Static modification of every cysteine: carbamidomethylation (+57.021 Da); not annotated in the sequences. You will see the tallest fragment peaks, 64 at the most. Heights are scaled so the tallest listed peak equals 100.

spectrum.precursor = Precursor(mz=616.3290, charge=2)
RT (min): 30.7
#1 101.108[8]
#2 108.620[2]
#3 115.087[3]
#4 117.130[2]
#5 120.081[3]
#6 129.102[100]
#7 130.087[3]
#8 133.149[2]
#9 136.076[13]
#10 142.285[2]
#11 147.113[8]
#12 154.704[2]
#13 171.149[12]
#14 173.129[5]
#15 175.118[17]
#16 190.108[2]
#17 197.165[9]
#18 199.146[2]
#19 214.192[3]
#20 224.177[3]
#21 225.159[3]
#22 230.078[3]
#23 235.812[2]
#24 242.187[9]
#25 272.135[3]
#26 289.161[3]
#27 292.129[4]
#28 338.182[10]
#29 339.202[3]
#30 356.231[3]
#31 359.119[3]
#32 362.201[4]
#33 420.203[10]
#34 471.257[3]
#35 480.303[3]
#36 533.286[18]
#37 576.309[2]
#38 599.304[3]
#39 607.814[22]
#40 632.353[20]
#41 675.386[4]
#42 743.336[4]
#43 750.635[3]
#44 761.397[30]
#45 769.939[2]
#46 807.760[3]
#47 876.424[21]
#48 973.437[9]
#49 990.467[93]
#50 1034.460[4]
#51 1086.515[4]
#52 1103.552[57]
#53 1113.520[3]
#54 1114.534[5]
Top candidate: KLNDEVIMNR (99%)
PTMs: none; Elemental formula: C51H90N16O17S; Theoretical neutral mass: 1230.6391 Da; Mass error: +3.6 ppm; Taxon: Homo sapiens; Order taken from the database: none
Ion assignments:
ion	m/z
a(1)	101.108
y(1)	175.118
a(2)	214.192
b(2)-H2O	224.177
b(2)-NH3	225.159
ND internal	230.078
b(2)	242.187
y(2)-NH3	272.135
y(2)	289.161
b(3)-NH3	339.202
b(3)	356.231
NDE internal	359.119
y(3)	420.203
b(4)	471.257
y(4)	533.286
parent-NH3++	607.814
y(5)	632.353
y(6)	761.397
y(7)	876.424
y(8)-NH3	973.437
y(8)	990.467
y(9)-NH3	1086.515
y(9)	1103.552

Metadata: The sample analysed here came from Homo sapiens. The sample: strain: SUP-B15; material: cells; extract: HLA class I bound peptides (immunoprecipitation); method: Q Exactive. Dissociation method: HCD.